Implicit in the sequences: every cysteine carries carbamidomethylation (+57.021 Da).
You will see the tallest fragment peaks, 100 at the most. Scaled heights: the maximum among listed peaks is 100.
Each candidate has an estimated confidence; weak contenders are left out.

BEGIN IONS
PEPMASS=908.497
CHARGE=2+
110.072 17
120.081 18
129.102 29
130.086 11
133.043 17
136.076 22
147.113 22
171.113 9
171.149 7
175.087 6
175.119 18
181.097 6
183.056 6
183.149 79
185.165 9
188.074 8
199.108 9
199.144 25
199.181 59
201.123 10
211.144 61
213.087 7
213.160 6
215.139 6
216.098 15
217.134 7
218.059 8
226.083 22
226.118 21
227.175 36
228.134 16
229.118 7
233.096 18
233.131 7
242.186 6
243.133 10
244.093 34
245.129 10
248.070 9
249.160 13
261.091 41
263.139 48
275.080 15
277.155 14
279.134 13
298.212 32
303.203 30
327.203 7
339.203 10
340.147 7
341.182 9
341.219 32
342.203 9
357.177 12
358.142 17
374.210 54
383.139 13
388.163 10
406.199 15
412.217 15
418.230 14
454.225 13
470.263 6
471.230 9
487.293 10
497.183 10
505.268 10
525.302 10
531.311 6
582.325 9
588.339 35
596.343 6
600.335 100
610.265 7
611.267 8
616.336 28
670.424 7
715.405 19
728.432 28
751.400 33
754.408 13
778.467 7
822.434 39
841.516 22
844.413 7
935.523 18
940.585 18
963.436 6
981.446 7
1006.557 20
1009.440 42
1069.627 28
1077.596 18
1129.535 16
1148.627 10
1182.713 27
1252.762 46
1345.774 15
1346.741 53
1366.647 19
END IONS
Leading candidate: MEPIYLEVIKPQIDK
Confidence: almost certain
Elemental formula: C84H138N18O24S
Matched intensity: 31%
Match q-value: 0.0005
Peak annotations: 129.102 (y1-H2O) | 130.086 (y1-NH3) | 136.076 (immonium Y) | 147.113 (y1) | 233.096 (a2) | 261.091 (b2) | 339.203 (internal-PQI) | 342.203 (internal-LEV) | 357.177 (internal-QID) | 358.142 (b3) | 374.210 (internal-PIY) | 406.199 (internal-YLE) | 471.230 (b4) | 487.293 (internal-PIYL) | 505.268 (internal-YLEV) | 582.325 (y5-H2O) | 600.335 (y5) | 616.336 (internal-PIYLE) | 715.405 (internal-PIYLEV) | 728.432 (y6) | 841.516 (y7) | 940.585 (y8) | 1069.627 (y9) | 1182.713 (y10) | 1345.774 (y11)

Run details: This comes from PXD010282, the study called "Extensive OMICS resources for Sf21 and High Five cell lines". The study's record names Spodoptera frugiperda and Trichoplusia ni. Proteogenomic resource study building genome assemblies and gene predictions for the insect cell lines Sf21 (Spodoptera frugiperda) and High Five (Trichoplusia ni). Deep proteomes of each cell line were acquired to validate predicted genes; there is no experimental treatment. The sample: strain: Sf21; material: cells; extract: tryptic peptides, high pH reversed-phase prefractionated; method: MaxQuant Andromeda peak list, HCD FTMS. The proteins had been digested by trypsin. The software merged each recognised isotope cluster into one peak at charge 1.